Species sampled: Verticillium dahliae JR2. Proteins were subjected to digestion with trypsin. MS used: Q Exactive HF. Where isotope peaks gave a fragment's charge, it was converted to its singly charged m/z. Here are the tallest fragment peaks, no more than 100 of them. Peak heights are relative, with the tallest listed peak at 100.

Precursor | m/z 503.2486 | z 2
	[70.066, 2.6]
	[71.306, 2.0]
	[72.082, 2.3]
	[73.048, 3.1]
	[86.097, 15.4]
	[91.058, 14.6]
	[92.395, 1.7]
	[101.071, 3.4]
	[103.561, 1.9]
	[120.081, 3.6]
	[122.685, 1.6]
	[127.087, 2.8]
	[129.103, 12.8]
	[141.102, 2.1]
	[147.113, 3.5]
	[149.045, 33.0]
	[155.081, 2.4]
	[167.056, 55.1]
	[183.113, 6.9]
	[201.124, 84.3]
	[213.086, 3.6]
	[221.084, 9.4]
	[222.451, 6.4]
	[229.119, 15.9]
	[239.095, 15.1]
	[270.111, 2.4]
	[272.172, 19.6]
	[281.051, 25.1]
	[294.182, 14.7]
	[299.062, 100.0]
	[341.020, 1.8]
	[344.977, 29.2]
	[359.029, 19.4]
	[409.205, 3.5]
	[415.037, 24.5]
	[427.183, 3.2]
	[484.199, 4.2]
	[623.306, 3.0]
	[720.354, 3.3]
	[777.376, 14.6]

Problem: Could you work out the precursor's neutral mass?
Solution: The neutral mass is 1004.483 Da, from (m/z − 1.00728) × 2.

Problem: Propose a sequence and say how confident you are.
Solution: DLGPDVDFK - confident

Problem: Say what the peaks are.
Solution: 70.066 (imm(P)) | 72.082 (imm(V)) | 86.097 (imm(L/I)) | 120.081 (imm(F)) | 129.103 (y1-H2O) | 147.113 (y1) | 201.124 (a2) | 229.119 (b2) | 270.111 (internal-GPD) | 294.182 (y2) | 409.205 (y3) | 427.183 (internal-PDVD) | 623.306 (y5) | 720.354 (y6) | 777.376 (y7)

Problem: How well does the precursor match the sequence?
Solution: From the calculated m/z, 503.2480, an error of +1.2 ppm follows.

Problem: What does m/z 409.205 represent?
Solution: m/z 409.205 corresponds to y3, i.e. the last 3 residues (DFK), charge 1+.

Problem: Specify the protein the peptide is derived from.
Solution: Replication factor A protein 3 (BJF96_g6173, A0A2J8EVL9), residues 80 to 88.